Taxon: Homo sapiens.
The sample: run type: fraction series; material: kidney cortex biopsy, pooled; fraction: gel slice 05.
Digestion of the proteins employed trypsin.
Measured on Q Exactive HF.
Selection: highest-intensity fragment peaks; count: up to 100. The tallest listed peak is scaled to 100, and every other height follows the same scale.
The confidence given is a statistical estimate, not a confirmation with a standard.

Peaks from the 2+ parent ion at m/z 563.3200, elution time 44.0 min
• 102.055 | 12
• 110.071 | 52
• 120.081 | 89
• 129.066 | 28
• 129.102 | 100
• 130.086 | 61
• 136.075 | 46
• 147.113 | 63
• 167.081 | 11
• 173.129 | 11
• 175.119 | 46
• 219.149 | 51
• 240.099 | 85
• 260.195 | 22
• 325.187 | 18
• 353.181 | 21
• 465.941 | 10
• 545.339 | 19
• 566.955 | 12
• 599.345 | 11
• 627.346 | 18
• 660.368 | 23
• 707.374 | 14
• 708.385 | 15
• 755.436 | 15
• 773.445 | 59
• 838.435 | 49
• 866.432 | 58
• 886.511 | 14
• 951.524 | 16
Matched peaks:
y1+ +K	147.113
y2+ +L	260.195
y4+ +RE	545.339
y5+ +D	660.368
y6+ +L	773.445
b2+ +[Gln->pyro-Glu]-QQ	240.099
b3+ +L	353.181
b7+	866.432
y1-H2O+	129.102
y1-NH3+	130.086
y6-H2O+	755.436
a3+	325.187
a7+	838.435
E immonium	102.055
Candidate: [Gln->pyro-Glu]-QQLLDRELK (90%)
Modifications: cyclisation to pyroglutamate on the N-terminus
Formula: C49H84N14O16
Calculated monoisotopic mass: 1124.6190 Da
Precursor error: +5.7 ppm
Matched intensity: 58%
Protein: Tyrosine-protein phosphatase non-receptor type 23 (PTPN23, Q9H3S7)
Residues: 705-713
Organism: Homo sapiens
Measured neutral mass: 1124.625 Da
Stretches of unproven order: Q1-Q2, R6-E7